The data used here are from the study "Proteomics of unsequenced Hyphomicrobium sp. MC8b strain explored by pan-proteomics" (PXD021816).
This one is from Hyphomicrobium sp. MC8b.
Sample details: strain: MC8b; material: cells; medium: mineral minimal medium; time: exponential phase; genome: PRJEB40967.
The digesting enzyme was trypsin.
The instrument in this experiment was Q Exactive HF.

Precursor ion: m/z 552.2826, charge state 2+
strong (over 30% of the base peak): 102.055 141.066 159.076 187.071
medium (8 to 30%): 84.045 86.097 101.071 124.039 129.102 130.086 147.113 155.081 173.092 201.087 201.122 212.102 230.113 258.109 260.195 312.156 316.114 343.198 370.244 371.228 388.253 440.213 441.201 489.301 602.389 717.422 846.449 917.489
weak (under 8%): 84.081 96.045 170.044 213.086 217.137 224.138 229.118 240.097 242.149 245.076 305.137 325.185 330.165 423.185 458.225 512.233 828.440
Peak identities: y1 +K at 147.113, y2 +I at 260.195, y3 +Q at 388.253, y4 +T at 489.301, y5 +L at 602.389, y6 +D at 717.422, y7 +E at 846.449, y8 +A at 917.489, b2 +GE at 187.071, b3 +A at 258.109, y1-H2O at 129.102, y1-NH3 at 130.086, y3-H2O at 370.244, y3-NH3 at 371.228, y7-H2O at 828.440, b3-H2O at 240.097, a2 at 159.076, a3 at 230.113, internal-EA-CO at 173.092, internal-EA at 201.087, internal-DL-CO at 201.122, internal-DL at 229.118, internal-QI at 242.149, internal-ED at 245.076, internal-DLT-H2O at 312.156, internal-AED at 316.114, internal-LTQ-H2O at 325.185, internal-DLT at 330.165, internal-LTQ at 343.198, internal-DLTQ at 458.225, immonium E-H2O at 84.045, immonium K-NH3 at 84.081, immonium L/I at 86.097, immonium Q at 101.071, immonium E at 102.055
Top candidate: GEAEDLTQIK
Confidence: almost certain, 99%
Monoisotopic mass: 1102.5506 Da
Backbone bonds with an ion: 8 of 9
From protein: Large ribosomal subunit protein bL19 (rplS, A0A1I7NT53)
Location: 152-161
Stretches of unproven order: G1-E2